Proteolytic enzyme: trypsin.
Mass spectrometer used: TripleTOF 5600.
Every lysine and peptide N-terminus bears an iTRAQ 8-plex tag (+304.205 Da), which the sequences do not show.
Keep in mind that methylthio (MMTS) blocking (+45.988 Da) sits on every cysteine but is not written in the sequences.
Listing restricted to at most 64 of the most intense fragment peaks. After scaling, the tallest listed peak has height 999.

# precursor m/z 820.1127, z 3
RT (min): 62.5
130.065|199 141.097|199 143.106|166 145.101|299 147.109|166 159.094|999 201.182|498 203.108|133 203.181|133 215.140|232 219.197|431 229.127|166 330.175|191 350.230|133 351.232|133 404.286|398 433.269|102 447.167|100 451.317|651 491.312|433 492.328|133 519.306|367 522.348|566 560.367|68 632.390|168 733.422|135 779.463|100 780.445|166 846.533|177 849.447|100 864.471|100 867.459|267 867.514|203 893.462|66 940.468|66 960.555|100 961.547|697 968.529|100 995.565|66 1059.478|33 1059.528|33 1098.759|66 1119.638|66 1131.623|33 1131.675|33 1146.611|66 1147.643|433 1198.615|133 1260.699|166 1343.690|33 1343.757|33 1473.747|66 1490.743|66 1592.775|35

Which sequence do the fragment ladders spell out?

Precursor: m/z 820.1127; charge: 3+; neutral mass: 2457.316 Da.

The y series goes from the C-terminus, and its starting value is water plus a proton (19.018):
y1 451.317: +432.299 = K(+304.21)
y2 522.348: +71.031 = A
y4 780.445: +258.097 = possibly E + E
y5 867.459: +87.014 = S
y? 1198.615: +331.156 = residues not identified by this step
Subtract the last y ion from the whole peptide (MH+): 1259.71 = residues not identified by this step

The b ladder begins at 1.007 (a proton) and is read from the N-terminus:
b1 404.286: +403.279 = V with the terminal +304.21
b2 519.306: +115.020 = D
b3 632.390: +113.084 = L/I
b5 846.533: +214.143 = a mass that would fit L/I + T
b6 961.547: +115.014 = D
b7 1147.643: +186.096 = W

Joining the ladders at b 1147.643 and y 1198.615: 113.07 = L/I

That gives VDL{214.143}DWL{331.156}S{258.097}AK; these steps do not settle the rest. Mass does not tell L from I, so L stands for either.

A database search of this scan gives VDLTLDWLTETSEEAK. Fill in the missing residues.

214.143: TL, 214.132 by calculation
331.156: TET, 331.138 by calculation
258.097: EE, 258.085 by calculation
Calculated mass 2457.310 Da; observed 2457.316 Da.

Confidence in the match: 0.99
Fragment ions: 159.094: W immonium; 961.547: b6; 451.317: y1; 522.348: y2; 491.312: a2; 1147.643: b7; 404.286: b1; 519.306: b2; 867.459: y5; 215.140: int(LT); 846.533: b5; 632.390: b3; 780.445: y4; 1260.699: b8; 1198.615: y8; 968.529: y6; 849.447: y5-H2O; 1119.638: a7; 1343.757: b9-H2O